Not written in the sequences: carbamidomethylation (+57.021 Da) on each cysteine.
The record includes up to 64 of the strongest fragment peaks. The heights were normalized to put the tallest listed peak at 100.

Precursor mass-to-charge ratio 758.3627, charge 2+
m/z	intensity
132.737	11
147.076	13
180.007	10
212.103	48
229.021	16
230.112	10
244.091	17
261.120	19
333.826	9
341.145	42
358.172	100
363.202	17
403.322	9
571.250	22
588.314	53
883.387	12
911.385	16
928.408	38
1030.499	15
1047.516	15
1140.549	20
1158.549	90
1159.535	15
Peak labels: y1 +Q = 147.08 | y2 +N = 261.12 | y3 +P = 358.17 | y10 = 928.41 | b3 +KFS = 363.20 | b6 +PGA = 588.31 | b12 = 1030.50 | b13 +Q = 1158.55 | y2-NH3 = 244.09 | y3-NH3 = 341.15 | y10-NH3 = 911.39 | b13-H2O = 1140.55 | int PN = 212.10
Rank 1: KFSPGAPGGSGSQPNQ
Conf.: good, 90%
Mods: none
Calculated monoisotopic mass: 1514.7114 Da
Share of listed intensity explained: 79%
Bonds covered: 6 of 15
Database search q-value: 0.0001
From protein: Zyxin (ZYX, Q15942)
Residues: 279-294
Species: Homo sapiens
Measured neutral mass: 1514.711 Da
Stretches of unproven order: K1-S3, P4-A6, P7-S12

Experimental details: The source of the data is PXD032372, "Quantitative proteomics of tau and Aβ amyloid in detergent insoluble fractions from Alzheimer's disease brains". Taxonomy: Homo sapiens. The sample: material: frontal cortex; clinical group: Alzheimer's disease. Digestion of the proteins employed Lys-N. Measured on Orbitrap Eclipse (HCD).